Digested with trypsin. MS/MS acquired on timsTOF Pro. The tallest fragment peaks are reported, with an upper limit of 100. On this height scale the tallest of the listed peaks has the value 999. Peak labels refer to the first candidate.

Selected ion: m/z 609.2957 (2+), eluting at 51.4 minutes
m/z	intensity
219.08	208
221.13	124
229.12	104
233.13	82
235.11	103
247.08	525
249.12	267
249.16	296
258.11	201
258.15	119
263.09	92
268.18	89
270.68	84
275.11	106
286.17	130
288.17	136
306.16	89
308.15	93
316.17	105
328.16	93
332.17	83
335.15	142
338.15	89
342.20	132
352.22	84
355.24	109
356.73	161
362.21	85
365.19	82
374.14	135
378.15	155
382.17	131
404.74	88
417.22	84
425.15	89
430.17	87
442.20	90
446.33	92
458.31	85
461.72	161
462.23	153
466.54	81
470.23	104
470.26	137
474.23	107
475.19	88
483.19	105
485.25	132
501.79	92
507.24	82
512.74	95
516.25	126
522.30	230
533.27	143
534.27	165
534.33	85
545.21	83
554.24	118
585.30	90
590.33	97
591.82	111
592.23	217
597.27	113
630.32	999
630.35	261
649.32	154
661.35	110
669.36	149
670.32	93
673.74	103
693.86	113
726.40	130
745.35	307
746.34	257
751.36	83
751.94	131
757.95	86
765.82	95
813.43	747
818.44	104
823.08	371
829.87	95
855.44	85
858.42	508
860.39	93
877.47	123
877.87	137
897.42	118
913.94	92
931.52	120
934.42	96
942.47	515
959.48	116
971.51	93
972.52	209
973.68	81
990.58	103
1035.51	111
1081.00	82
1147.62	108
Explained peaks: 462.23 y3 | 533.27 y4 | 630.32 y5 | 745.35 y6 | 858.42 y7 | 971.51 y8 | 247.08 b2 | 258.15 y2-H2O | 516.25 y4-NH3 | 219.08 a2 | 332.17 a3
Call: DMLLDPAWEK
Probability correct: 0.99
Modifications: none
Calculated mass: 1216.5798 Da
Explained intensity: 22%
Backbone bonds with an ion: 6 of 9
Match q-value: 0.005
Order not shown by the fragments: D1-M2, W8-K10